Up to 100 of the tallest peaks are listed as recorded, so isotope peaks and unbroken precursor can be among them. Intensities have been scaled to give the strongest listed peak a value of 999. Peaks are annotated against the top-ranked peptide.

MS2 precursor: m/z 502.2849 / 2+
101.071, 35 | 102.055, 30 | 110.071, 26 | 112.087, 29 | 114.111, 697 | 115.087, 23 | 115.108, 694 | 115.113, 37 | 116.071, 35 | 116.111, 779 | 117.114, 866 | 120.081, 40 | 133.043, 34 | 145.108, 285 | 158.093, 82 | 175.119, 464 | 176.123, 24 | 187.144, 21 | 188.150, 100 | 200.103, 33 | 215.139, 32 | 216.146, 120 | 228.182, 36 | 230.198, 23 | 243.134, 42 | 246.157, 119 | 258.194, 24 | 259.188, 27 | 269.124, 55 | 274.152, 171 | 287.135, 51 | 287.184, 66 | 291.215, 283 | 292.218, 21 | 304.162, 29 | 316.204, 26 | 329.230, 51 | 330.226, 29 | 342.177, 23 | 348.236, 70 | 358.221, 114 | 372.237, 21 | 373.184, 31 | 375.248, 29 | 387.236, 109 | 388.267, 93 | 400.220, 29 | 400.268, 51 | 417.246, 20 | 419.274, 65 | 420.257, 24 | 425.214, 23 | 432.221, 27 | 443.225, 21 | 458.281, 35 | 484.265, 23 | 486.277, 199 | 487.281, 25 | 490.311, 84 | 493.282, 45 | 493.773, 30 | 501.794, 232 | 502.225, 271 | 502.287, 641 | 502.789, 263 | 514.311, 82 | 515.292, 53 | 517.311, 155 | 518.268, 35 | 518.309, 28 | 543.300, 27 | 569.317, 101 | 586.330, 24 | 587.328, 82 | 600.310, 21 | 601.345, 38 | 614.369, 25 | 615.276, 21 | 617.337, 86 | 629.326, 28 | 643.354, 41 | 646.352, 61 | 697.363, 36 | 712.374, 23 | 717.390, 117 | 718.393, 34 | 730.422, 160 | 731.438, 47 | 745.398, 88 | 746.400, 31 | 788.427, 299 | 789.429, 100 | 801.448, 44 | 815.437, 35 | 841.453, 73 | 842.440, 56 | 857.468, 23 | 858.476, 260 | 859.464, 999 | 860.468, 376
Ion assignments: 175.12 y1 +R, 304.16 y2 +E, 417.25 y3 +L, 646.35 y5 +QT, 717.39 y6 +A, 788.43 y7 +A, 216.15 b1 +[iTRAQ4plex]-A, 287.18 b2 +A, 358.22 b3 +A, 486.28 b4 +Q, 587.33 b5 +T, 158.09 y1-NH3, 287.14 y2-NH3, 400.22 y3-NH3, 629.33 y5-NH3, 569.32 b5-H2O, 188.15 a1, 259.19 a2, 330.23 a3, 493.28 prec-H2O 2+, 493.77 prec-NH3 2+, 502.29 prec 2+, 101.07 Imm-Q, 102.06 Imm-E, 112.09 Imm-R-NH3, 145.11 whole tag, 114.11 reporter, 115.11 reporter, 115.11 reporter, 116.11 reporter, 117.11 reporter, 176.12 y1 isotope, 487.28 b4 isotope, 502.79 prec 2+ isotope, 718.39 y6 isotope, 789.43 y7 isotope
Best match: [iTRAQ4plex]-AAAQTLER
P(correct): 0.99
Elemental formula: C39[13C]3H74N13[15N]O14
Precursor mass error: -2.7 ppm
Explained intensity: 56%
Bond coverage: 7 of 7
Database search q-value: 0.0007
From protein: Purine nucleoside phosphorylase (Pnp, P23492)
Protein positions: 266-273
Protein's organism: Mus musculus
Precursor neutral mass: 1002.555 Da

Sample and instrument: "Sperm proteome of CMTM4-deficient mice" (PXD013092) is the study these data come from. The biological material was derived from Mus musculus. Conditions of this sample: material: sperm; itraq mix: Cmtm4 knockout and wild type. Proteolytic enzyme: trypsin. Which instrument? Q Exactive.